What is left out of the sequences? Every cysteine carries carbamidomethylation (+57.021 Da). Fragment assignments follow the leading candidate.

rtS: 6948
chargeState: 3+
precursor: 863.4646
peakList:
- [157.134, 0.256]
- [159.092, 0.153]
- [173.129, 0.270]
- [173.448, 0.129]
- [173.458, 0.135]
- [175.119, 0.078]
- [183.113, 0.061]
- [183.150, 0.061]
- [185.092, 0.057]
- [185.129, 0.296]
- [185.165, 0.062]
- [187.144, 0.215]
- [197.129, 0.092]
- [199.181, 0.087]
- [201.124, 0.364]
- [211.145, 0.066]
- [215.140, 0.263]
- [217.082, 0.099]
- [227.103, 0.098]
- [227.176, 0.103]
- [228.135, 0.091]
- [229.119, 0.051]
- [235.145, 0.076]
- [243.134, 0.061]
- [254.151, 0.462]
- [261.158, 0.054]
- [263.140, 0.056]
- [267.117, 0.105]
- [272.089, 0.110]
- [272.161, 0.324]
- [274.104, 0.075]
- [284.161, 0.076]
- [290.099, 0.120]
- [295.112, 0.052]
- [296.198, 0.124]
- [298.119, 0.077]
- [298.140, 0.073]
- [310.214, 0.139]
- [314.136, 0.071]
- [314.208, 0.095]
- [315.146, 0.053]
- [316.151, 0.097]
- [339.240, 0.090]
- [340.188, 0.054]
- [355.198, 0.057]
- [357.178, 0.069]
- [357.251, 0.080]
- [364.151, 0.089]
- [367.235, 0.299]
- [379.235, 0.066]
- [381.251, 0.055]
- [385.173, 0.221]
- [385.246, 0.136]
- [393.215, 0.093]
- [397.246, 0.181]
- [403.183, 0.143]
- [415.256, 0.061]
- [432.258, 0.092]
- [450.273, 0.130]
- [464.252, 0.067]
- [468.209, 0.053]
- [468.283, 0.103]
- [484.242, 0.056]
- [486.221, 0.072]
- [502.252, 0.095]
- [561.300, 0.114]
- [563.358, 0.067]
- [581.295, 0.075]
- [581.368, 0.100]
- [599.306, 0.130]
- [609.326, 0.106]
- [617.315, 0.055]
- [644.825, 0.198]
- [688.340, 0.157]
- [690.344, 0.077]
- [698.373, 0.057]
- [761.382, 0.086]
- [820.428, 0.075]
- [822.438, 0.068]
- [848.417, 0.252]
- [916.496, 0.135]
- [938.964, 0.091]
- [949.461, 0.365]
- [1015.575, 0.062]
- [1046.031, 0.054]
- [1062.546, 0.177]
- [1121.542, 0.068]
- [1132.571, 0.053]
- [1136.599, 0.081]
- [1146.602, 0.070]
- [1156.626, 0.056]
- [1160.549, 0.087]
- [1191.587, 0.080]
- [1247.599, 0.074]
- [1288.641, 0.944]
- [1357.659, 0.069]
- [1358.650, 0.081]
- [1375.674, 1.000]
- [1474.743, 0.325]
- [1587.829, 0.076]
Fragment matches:
ion	m/z
y3	432.258
y4	561.300
y5	690.344
y6	761.382
y7	848.417
y8	949.461
y9	1062.546
y10	1191.587
y11	1288.641
y11^2+	644.825
y12	1375.674
y12^2+	688.340
y13	1474.743
y14	1587.829
y17^2+	938.964
y19^2+	1046.031
b2	185.129
b3	272.161
b4	385.246
y12-H2O	1357.659
y12-NH3	1358.650
b3-H2O	254.151
b4-H2O	367.235
b6-H2O	581.368
a2	157.134
a4	357.251
int(LS-CO)	173.129
int(LS-H2O)	183.113
int(SP)	185.092
int(LT-CO)	187.144
int(LT-H2O)	197.129
int(IL-CO)	199.181
int(LS)	201.124
int(LT)	215.140
int(PE)	227.103
int(IL)	227.176
int(EI)	243.134
int(SDS-H2O)	272.089
int(VSP)	284.161
int(SDS)	290.099
int(LSI-H2O)	296.198
int(ISD-H2O)	298.140
int(SPE)	314.136
int(LSI)	314.208
int(ISD)	316.151
int(PEI)	340.188
int(LVSP)	397.246
int(ISDS)	403.183
int(SILT)	415.256
int(PEITSA)	599.306
Ranked matches:
#1 ALSILTISDSLVSPEITSAEEREK 0.99
Mods: none; Molecular formula: C111H190N28O42; Monoisotopic mass: 2587.3592 Da; Share of listed intensity explained: 69%; Backbone bonds with an ion: 17 of 23; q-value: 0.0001; Protein match: Uridine phosphorylase (deoD, D5RD99); Position in protein: 202-225; Residues the ladder does not order: A1-L2, T6-I7, S8-S10, R22-K24

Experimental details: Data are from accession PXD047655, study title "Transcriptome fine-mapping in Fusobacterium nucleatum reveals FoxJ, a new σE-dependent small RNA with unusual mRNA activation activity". Sampled organism(s): Fusobacterium nucleatum subsp. nucleatum ATCC 23726. Experimental condition: strain: ATCC 23726; material: cells; genome: NZ_CP028109.1. Protease: trypsin. Spectra were recorded on Orbitrap Fusion using HCD fragmentation.